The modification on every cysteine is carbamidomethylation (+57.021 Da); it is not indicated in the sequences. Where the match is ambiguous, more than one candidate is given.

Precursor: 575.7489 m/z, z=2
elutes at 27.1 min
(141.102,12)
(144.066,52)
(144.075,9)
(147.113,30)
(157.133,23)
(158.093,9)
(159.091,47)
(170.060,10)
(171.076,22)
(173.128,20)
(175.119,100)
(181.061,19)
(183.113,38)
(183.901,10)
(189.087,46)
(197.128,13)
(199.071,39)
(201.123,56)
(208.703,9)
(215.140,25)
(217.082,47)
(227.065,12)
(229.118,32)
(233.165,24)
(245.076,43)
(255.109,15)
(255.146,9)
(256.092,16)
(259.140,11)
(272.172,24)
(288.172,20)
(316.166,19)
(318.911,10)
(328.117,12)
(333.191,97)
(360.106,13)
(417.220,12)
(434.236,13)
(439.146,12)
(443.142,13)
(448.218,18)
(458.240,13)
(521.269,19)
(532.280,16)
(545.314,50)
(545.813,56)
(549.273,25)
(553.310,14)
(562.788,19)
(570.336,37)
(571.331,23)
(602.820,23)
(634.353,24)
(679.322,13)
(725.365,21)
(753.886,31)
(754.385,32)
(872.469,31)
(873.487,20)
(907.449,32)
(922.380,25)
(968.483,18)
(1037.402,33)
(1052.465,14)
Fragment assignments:
y1 147.113
y2 333.191
y3 448.218
y4 549.273
y7 922.380
y8 1037.402
b2 229.118
y2-NH3 316.166
a2 201.123
internal-DED 360.106
imm. W 159.091
Proposed sequence: LDEDETDWK
Probability: 99%
Mods: none
Formula: C49H71N11O21
Monoisotopic mass: 1149.4826 Da
Error: +0.6 ppm
Cleavages seen: 6 of 8
Species: Madurella mycetomatis
Measured neutral mass: 1149.483 Da
Cleavage: one end was not made by the enzyme

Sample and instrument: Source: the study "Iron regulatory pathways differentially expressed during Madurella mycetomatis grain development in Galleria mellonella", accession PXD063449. Sample organism: Madurella mycetomatis. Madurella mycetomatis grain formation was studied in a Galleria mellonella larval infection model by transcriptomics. Mycelia grown 7 days in iron-deplete medium, ground in liquid nitrogen, SDS lysis, FASP tryptic digest; 250 ng peptides on Dionex RSLCnano with Q Exactive, 2 h 13 min gradient, Top15 DDA; Proteome Discoverer search. The sample: strain: MM55; material: mycelia; treatment: iron limitation; time: 7 days; medium: iron-deplete yeast nitrogen base with glucose and glutamine, pH 6.5; extract: SDS lysate, FASP tryptic digest. The peptides result from digestion with trypsin. Spectra were acquired by HCD fragmentation; the instrument was Q Exactive.